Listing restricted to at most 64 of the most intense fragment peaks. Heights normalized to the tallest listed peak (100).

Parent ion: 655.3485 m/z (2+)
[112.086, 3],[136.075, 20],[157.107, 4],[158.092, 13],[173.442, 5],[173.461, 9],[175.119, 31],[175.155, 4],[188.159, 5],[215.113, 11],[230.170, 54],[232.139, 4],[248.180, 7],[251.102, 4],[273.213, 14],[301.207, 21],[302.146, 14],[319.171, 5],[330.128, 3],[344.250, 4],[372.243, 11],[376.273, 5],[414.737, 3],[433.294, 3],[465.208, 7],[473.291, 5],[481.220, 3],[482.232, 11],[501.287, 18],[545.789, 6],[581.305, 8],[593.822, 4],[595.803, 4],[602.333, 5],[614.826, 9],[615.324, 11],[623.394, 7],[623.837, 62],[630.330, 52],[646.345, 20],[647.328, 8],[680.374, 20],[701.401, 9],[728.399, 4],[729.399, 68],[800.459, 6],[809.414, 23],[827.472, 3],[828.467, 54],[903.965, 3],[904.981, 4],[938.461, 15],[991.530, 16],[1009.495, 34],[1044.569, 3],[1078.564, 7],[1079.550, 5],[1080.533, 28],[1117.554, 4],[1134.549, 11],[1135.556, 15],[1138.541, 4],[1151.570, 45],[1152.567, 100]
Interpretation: [TMT6plex]-AAEEVVYSGR [very high, 99%]
Modified residues: a TMT 6/10/11-plex tag on the N-terminus
Precursor mass error: -4.0 ppm
Explained peaks: y1 = 175.119 | y2 = 232.139 | y3 = 319.171 | y4 = 482.232 | y5 = 581.305 | y6 = 680.374 | y7 = 809.414 | y8 = 938.461 | y9 = 1009.495 | b1 = 301.207 | b2 = 372.243 | b3 = 501.287 | b4 = 630.330 | b5 = 729.399 | b6 = 828.467 | b7 = 991.530 | b8 = 1078.564 | y1-H2O = 157.107 | y1-NH3 = 158.092 | y2-NH3 = 215.113 | y3-NH3 = 302.146 | y4-NH3 = 465.208 | a1 = 273.213 | a2 = 344.250 | a3 = 473.291 | a4 = 602.333 | a5 = 701.401 | parent-H2O^2 = 646.345 | int YS = 251.102 | int AEE = 330.128 | immonium R-NH3 = 112.086 | immonium Y = 136.075 | cleaved tag = 230.170

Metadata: Organism of origin: Arabidopsis thaliana. The proteins underwent trypsin digestion. Peptides were fragmented with HCD and the spectra were recorded on Q Exactive.